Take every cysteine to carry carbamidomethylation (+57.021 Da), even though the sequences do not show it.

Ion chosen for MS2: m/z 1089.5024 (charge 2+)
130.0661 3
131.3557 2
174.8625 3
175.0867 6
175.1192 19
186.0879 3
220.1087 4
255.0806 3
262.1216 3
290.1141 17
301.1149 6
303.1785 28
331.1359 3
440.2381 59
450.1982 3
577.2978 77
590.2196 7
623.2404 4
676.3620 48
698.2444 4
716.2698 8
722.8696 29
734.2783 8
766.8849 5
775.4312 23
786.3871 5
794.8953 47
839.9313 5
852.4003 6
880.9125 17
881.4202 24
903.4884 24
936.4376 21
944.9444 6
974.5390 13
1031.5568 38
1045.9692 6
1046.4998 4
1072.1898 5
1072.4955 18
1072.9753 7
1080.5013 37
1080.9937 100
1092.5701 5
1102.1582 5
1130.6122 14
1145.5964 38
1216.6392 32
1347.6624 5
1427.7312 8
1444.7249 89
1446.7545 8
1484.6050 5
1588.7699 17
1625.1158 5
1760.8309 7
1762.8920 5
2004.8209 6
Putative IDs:
1. SW[Oxidation]QGDGSPMANGAGAVVHHQR: 99%
Mods: oxidation on W2
Molecular formula: C90H136N32O30S
Calculated monoisotopic mass: 2176.9821 Da
Matched intensity: 87%
Bond coverage: 18 of 20
From protein: Epsin-3 (EPN3, Q9H201)
Residues: 258-278
Organism: Homo sapiens
Residues whose order the peaks leave open: G6-S7, G14-A15
What each peak is: 175.1192 y1+ | 186.0879 int(QG) | 262.1216 a2+ | 290.1141 b2+ | 301.1149 int(QGD) | 303.1785 y2+ | 440.2381 y3+ | 577.2978 y4+ | 590.2196 b5+ | 676.3620 y5+ | 716.2698 b7-H2O+ | 722.8696 y14++ | 734.2783 b7+ | 775.4312 y6+ | 786.3871 y16-NH3++ | 794.8953 y16++ | 852.4003 y17++ | 880.9125 y18++ | 881.4202 y18++ 13C | 903.4884 y8+ | 936.4376 y19-NH3++ | 944.9444 y19++ | 974.5390 y9+ | 1031.5568 y10+ | 1045.9692 y20++ | 1080.5013 prec-H2O++ | 1080.9937 prec-NH3++ | 1145.5964 y11+ | 1216.6392 y12+ | 1347.6624 y13+ | 1444.7249 y14+ | 1484.6050 b16-H2O+ | 1588.7699 y16+ | 1760.8309 y18+

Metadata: Sampled organism(s): Homo sapiens. Peptides were produced with trypsin as the protease. Acquired with HCD fragmentation.